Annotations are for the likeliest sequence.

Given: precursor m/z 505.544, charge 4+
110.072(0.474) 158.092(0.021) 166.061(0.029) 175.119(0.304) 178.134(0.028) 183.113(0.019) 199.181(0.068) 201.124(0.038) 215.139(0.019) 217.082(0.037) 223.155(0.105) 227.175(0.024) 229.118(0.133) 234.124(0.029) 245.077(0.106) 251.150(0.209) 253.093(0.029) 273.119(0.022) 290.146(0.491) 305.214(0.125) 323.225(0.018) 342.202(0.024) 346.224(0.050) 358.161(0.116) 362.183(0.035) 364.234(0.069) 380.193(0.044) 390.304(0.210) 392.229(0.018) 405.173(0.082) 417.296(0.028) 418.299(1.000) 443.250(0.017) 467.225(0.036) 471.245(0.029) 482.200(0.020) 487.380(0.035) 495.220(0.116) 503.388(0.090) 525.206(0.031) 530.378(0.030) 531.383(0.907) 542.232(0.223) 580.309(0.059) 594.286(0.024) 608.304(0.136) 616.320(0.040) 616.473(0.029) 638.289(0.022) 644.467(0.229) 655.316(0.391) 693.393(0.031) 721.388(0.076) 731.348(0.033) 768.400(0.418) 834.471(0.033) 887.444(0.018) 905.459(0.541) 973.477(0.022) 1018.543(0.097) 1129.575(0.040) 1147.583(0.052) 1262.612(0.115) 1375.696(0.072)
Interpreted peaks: 175.119 (y1); 290.146 (y2); 405.173 (y3); 542.232 (y4); 655.316 (y5); 768.400 (y6); 905.459 (y7); 1018.543 (y8); 1147.583 (y9); 1262.612 (y10); 1375.696 (y11); 418.299 (b1); 531.383 (b2); 644.467 (b3); 158.092 (y1-NH3); 273.119 (y2-NH3); 525.206 (y4-NH3); 638.289 (y5-NH3); 887.444 (y7-H2O); 1129.575 (y9-H2O); 390.304 (a1); 503.388 (a2); 616.473 (a3); 199.181 (II-CO internal); 201.124 (LD-CO internal); 217.082 (DE-CO internal); 223.155 (IH-CO internal); 227.175 (II internal); 229.118 (LD internal); 245.077 (DE internal); 251.150 (IH internal); 253.093 (HD internal); 342.202 (ILD internal); 358.161 (LDE internal); 362.183 (EIH-H2O internal); 364.234 (IHL internal); 380.193 (EIH internal); 471.245 (ILDE internal); 495.220 (DEIH internal); 110.072 (imm H); 305.214 (whole tag)
Top candidate: [TMTpro]-LIILDEIHLLHDDR 0.99
Calculated mass: 2018.1485 Da | Explained intensity: 90% | Neutral mass: 2018.147 Da | Order taken from the database: none

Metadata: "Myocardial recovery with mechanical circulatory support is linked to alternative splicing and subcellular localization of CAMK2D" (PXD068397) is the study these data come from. Taxon: Homo sapiens. Digestion: trypsin. Instrument = Q Exactive HF-X. Fragment m/z values are singly charged equivalents where a charge could be assigned, and as recorded otherwise.